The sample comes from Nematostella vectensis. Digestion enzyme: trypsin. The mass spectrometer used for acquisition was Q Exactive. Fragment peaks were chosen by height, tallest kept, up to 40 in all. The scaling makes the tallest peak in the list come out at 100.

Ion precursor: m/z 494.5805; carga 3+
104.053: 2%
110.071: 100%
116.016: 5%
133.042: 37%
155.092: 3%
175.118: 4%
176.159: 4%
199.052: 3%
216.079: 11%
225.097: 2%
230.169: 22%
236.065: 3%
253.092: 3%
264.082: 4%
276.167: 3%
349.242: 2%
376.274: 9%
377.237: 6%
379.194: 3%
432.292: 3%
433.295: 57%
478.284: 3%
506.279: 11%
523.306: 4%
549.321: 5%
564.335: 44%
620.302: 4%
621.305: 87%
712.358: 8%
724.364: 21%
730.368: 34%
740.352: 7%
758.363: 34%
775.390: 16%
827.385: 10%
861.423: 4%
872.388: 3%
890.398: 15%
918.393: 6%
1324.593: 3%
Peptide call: (tmt)-FEDHC(cam)MGK(tmt)
Reliability: almost certain, 99%
Modifications: a TMT 6/10/11-plex tag on the N-terminus, carbamidomethylation on C5 and a TMT 6/10/11-plex tag on K8 | Elemental formula: C58[13C]8H102N14[15N]2O18S2 | Intensity explained: 84% | Backbone bonds with an ion: 7 of 7
Peak labels: [(104.053, "immonium M"), (110.071, "immonium H"), (133.042, "immonium C(cam)"), (225.097, "int(DH-CO)"), (230.169, "intact tag"), (253.092, "int(DH)"), (349.242, "a1"), (376.274, "y1"), (377.237, "b1"), (433.295, "y2"), (478.284, "a2"), (506.279, "b2"), (564.335, "y3"), (621.305, "b3"), (724.364, "y4"), (730.368, "a4"), (740.352, "b4-H2O"), (758.363, "b4"), (861.423, "y5"), (890.398, "a5"), (918.393, "b5")]